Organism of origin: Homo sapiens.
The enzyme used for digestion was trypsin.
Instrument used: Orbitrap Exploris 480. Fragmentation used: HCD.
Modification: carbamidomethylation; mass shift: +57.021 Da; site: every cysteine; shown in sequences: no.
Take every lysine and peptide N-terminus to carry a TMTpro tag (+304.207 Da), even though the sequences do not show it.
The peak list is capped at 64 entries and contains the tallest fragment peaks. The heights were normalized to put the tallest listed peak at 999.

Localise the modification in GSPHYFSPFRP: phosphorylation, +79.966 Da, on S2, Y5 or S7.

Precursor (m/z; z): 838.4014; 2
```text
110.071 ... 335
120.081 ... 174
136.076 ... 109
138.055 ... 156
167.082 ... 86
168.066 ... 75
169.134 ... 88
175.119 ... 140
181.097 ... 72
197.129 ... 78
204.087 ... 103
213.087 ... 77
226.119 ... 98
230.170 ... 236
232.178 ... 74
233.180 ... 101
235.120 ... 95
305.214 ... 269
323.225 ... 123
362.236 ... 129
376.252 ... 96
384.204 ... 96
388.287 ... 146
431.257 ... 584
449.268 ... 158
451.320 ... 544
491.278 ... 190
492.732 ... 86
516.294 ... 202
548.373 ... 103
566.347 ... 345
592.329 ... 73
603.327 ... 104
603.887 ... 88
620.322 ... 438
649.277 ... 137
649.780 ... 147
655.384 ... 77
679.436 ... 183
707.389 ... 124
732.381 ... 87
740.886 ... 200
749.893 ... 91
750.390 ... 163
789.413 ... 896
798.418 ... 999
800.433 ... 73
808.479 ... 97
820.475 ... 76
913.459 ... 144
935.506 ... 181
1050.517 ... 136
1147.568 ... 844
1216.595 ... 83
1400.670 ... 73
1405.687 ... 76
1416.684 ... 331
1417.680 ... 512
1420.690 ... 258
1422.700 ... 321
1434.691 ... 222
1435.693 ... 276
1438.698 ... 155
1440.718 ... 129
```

The observation of y7 at 913.459, y8 at 1050.517 and y9 at 1147.568 is consistent with S2 and inconsistent with Y5. Judged by y6 at 750.390, y7 at 913.459 and y9 at 1147.568, the fit is to S2 and not to S7. Site = S2; peptide = GS(+79.97)PHYFSPFRP.

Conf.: secure, 99%
Peak assignments: 789.413 precursor-98^2; 1147.568 y9; 431.257 b2-98; 110.071 imm(H); 305.214 intact tag; 516.294 y4; 120.081 imm(F); 750.390 y6; 649.780 y10-17^2 isotope; 913.459 y7; 649.277 y10-17^2; 1050.517 y8; 362.236 b1; 136.076 imm(Y); 603.327 y5; 732.381 y6-18; 1216.595 y10-98